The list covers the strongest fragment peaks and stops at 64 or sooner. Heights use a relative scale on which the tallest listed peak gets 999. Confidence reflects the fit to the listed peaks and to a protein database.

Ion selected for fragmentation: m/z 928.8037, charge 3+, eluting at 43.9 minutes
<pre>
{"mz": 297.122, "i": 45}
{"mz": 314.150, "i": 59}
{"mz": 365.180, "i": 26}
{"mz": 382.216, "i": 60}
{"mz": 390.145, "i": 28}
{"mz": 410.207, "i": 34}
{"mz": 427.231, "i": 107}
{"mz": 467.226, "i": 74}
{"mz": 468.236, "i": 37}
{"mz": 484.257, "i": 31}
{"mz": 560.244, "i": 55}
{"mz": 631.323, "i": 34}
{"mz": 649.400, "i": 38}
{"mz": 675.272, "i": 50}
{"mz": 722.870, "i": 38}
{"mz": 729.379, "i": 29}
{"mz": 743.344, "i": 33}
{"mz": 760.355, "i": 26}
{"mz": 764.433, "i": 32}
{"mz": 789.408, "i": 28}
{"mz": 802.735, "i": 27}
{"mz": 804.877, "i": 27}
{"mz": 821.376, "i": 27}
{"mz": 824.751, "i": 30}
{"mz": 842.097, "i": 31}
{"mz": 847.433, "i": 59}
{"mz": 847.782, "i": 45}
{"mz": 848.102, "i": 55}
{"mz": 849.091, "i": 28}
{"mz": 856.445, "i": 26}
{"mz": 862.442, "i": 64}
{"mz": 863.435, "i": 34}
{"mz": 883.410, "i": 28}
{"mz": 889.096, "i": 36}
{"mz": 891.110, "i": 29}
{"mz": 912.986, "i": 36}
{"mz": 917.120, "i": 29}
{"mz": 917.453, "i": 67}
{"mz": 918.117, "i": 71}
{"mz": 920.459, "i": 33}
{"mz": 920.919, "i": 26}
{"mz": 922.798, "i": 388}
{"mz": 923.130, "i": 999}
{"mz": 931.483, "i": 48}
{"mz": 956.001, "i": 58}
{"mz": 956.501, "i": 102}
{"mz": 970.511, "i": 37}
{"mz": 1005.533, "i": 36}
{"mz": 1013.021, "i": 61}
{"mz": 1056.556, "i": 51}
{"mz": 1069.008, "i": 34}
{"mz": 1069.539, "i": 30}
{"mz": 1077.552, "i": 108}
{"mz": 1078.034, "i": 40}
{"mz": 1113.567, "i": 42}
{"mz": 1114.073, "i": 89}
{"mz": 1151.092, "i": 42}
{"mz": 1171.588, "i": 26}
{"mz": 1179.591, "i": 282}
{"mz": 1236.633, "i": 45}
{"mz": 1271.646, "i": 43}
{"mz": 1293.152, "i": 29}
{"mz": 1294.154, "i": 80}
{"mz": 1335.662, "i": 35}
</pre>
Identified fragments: 649.400 [y5], 764.433 [y6], 862.442 [y14^2], 1013.021 [y17^2], 1077.552 [y18^2], 1151.092 [y19^2], 1179.591 [y20^2], 1293.152 [y22^2], 314.150 [b3], 427.231 [b4], 484.257 [b5], 631.323 [b6], 760.355 [b7], 297.122 [b3-17], 410.207 [b4-17], 467.226 [b5-17], 743.344 [b7-17], 922.798 [precursor-18^3], 923.130 [precursor-17^3]
Match: QANIGFESTLFHDFNLSVDLFNKK (confidence 90%)
PTMs: none
Elemental formula: C128H190N32O38
Monoisotopic mass: 2783.3919 Da
Precursor mass error: -0.9 ppm

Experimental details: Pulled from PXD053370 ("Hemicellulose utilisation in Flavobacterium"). The sample analysed here came from Flavobacterium sp. F52. Recorded for this sample: strain: DSM2064 (UW101); material: whole cells; medium: minimal A medium with xyloglucan. Proteolysis: trypsin. Data were collected on Orbitrap Fusion.